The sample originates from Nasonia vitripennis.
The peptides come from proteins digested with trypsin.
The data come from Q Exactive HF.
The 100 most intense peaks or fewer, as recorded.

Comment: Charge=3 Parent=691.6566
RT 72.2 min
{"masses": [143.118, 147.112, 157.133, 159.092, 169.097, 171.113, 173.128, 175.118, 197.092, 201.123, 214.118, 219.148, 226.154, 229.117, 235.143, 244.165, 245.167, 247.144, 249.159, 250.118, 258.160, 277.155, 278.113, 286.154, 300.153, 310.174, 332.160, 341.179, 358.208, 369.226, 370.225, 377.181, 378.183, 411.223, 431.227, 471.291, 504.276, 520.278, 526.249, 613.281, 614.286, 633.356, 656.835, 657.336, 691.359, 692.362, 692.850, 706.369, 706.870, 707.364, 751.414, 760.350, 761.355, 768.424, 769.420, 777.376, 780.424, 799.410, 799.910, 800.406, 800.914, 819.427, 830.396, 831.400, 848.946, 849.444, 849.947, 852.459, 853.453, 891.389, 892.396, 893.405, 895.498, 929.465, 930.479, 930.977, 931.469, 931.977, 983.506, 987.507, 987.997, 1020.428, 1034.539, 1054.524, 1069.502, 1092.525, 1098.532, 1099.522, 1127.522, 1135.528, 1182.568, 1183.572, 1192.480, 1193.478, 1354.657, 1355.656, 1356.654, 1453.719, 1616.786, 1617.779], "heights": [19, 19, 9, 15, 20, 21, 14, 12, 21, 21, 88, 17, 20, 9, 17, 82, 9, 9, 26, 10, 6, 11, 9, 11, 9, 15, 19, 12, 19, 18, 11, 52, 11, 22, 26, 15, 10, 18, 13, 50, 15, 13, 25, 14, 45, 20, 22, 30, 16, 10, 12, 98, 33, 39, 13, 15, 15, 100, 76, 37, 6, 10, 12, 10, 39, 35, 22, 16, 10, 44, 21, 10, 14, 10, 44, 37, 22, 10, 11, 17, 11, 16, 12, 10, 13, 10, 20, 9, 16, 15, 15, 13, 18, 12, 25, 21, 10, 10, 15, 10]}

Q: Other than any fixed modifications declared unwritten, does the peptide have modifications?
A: No, nothing to report.

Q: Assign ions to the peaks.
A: 147.11 y1 +K | 310.17 y2 +Y | 411.22 y3 +T | 526.25 y4 +D | 613.28 y5 +S | 760.35 y6 +F | 891.39 y7 +M | 1020.43 y8 +E | 1192.48 y10 +GD | 277.16 b2 +IY | 520.28 b4 +KD | 633.36 b5 +I | 780.42 b6 +F | 1182.57 b10 | 249.16 a2 | 504.28 int(KDIF) | 614.29 y5 13C | 761.36 y6 13C | 892.40 y7 13C | 893.41 y7 13C2 | 1183.57 b10 13C | 1193.48 y10 13C

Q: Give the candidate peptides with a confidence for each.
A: IYKDIFTGDEMFSDTYK, high
Looks chimeric with: VNYVWVLC[Carbamidomethyl]RDPAELNPK (3+, m/z 691.69): 214.12 b2 | 244.17 y2 | 358.21 y3 | 377.18 b3 | 471.29 y4 | 768.42 y7